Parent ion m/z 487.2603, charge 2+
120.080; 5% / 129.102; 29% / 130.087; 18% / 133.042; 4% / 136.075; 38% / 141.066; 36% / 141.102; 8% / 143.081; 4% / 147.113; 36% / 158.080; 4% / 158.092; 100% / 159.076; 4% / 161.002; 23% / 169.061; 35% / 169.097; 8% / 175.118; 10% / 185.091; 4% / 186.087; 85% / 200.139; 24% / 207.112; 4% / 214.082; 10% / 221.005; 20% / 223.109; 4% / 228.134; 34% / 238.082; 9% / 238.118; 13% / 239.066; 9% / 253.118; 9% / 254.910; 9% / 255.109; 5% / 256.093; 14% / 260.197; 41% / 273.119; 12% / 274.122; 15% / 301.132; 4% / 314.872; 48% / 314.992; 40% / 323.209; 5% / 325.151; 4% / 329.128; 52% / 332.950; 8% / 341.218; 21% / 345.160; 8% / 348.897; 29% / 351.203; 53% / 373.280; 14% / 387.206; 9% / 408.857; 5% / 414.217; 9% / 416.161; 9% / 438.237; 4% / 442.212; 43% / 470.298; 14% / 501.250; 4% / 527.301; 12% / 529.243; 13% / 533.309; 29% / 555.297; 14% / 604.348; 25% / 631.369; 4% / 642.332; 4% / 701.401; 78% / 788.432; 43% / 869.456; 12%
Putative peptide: NASPAC(+57.02)LLK - 99%
Modified residues: carbamidomethylation on C6; Formula: C41H72N12O13S; Theoretical neutral mass: 972.5063 Da; Mass error: -0.2 ppm; Intensity explained: 64%; Bonds covered: 7 of 8; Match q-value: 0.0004
Ion assignments: [(129.102, "y1-H2O"), (130.087, "y1-NH3"), (133.042, "C(cam) immonium"), (141.066, "int AS-H2O"), (141.102, "int PA-CO"), (147.113, "y1"), (158.092, "a2"), (159.076, "int AS"), (169.061, "b2-NH3"), (169.097, "int PA"), (185.091, "int SP"), (186.087, "b2"), (255.109, "b3-H2O"), (256.093, "b3-NH3"), (260.197, "y2"), (273.119, "b3"), (274.122, "int C(+57.02)L"), (329.128, "int PAC(+57.02)"), (345.160, "int AC(+57.02)L"), (351.203, "y6++"), (373.280, "y3"), (387.206, "int C(+57.02)LL"), (416.161, "int SPAC(+57.02)"), (442.212, "int PAC(+57.02)L"), (533.309, "y4"), (555.297, "int PAC(+57.02)LL"), (604.348, "y5"), (701.401, "y6"), (788.432, "y7")]

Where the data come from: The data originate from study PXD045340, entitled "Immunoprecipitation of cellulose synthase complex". Origin (species): Arabidopsis thaliana. Sample conditions: material: seedlings; genotype: expressing LTi6b-GFP; treatment: control bait LTi6b-GFP; time: 10 days old; extract: GFP-Trap immunoprecipitation, on-bead trypsin digest. Cleaved with trypsin. Spectra were acquired by HCD fragmentation; the instrument was Q Exactive.